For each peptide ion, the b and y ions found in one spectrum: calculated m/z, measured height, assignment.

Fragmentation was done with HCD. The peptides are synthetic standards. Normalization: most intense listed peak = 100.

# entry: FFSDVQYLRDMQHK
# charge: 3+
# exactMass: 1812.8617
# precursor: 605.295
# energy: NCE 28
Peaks
(147.113, 4%) y1+ | (284.172, 4%) y2+ | (295.144, 13%) b2+ | (382.176, 1%) b3+ | (543.271, 2%) y4+ | (545.777, 1%) y8++ | (609.806, 4%) y9++ | (659.340, 12%) y10++ | (716.854, 9%) y11++ | (760.370, 100%) y12++
(833.904, 22%) y13++

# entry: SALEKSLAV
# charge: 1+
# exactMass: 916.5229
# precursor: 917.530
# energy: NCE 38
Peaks
(159.076, 45%) b2+ | (189.123, 7%) y2+ | (272.160, 100%) b3+ | (401.203, 30%) b4+ | (517.334, 17%) y5+ | (529.298, 12%) b5+ | (616.330, 52%) b6+ | (729.414, 7%) b7+

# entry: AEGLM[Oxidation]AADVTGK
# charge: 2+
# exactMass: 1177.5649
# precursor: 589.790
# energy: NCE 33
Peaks
(147.113, 10%) y1+ | (201.087, 56%) b2+ | (204.134, 29%) y2+ | (258.108, 87%) b3+ | (305.182, 47%) y3+ | (371.193, 10%) b4+ | (404.250, 25%) y4+ | (404.697, 25%) y8++ | (461.239, 8%) y9++ | (489.750, 4%) y10++
(518.228, 3%) b5+ | (519.277, 25%) y5+ | (554.271, 1%) y11++ | (590.314, 46%) y6+ | (661.352, 100%) y7+ | (808.387, 78%) y8+ | (921.471, 6%) y9+ | (978.492, 42%) y10+